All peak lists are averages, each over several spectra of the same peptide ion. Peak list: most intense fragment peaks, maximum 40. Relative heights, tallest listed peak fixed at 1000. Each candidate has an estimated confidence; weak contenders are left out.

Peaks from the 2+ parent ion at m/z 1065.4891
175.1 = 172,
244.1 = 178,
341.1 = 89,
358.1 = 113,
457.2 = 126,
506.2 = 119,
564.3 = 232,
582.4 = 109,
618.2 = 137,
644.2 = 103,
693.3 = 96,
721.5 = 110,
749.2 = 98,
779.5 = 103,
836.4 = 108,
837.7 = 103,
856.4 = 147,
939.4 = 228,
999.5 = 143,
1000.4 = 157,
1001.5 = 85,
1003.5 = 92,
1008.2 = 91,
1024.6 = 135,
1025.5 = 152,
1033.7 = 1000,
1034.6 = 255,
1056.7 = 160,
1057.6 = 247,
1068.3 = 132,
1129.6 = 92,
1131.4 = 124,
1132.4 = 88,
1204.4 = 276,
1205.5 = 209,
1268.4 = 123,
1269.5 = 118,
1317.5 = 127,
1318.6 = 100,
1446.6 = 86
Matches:
1. DKNVYEIHQM(+15.99)YEGGFQR - 0.99
Modifications: oxidation on M10
Order taken from the database: Y5-E6, G13-Q16
What each peak is:
ion	m/z
y1	175.1
b2	244.1
b3-NH3	341.1
b3	358.1
b4	457.2
y5	564.3
y6	693.3
b6	749.2
y7	856.4
b8	999.5
y8	1003.5
y16++	1008.2
p-H2O++	1056.7
y9	1131.4
y9 isotope	1132.4
y10	1268.4
y10 isotope	1269.5

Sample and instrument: Organism of origin: Zea mays. Ions fragmented via HCD. Expect fragment mass errors of up to 0.5 m/z.